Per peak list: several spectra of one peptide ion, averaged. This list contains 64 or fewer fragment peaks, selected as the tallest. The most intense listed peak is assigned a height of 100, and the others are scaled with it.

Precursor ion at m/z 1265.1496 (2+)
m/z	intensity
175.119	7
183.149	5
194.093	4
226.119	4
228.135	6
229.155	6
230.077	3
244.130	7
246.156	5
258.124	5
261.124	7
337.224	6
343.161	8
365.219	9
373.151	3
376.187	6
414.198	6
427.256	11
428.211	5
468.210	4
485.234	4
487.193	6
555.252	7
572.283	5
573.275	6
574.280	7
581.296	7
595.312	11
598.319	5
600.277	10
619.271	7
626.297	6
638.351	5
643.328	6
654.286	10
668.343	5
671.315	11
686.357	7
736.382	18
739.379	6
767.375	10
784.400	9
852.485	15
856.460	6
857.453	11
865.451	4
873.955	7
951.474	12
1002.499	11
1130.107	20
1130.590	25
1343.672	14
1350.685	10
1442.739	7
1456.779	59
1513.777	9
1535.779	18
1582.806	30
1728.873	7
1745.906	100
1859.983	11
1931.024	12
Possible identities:
#1 AWDNIALPIGQGQTISQPYMVAR (confidence 0.99)
Mods: none
Chemical formula: C113H177N31O33S
Calculated monoisotopic mass: 2528.2846 Da
Matched intensity: 40%
Species: Escherichia coli
Order taken from the database: A1-W2, P8-I9, G10-Q11, G12-I15, S16-Q17, P18-V21
Interpreted peaks: 175.119 (y(1)+), 246.156 (y(2)+), 736.382 (y(6)+), 951.474 (y(8)+), 1350.685 (y(12)+), 1535.779 (y(14)+), 1745.906 (y(16)+), 258.124 (b(2)+), 373.151 (b(3)+), 487.193 (b(4)+), 600.277 (b(5)+), 671.315 (b(6)+), 784.400 (b(7)+), 1728.873 (y(16)-NH3+), 654.286 (b(6)-NH3+), 767.375 (b(7)-NH3+), 572.283 (a(5)+), 643.328 (a(6)+), 343.161 (int DNI), 414.198 (int DNIA), 581.296 (int PIGQGQ)

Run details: The sample comes from Escherichia coli. The fragments were produced by HCD.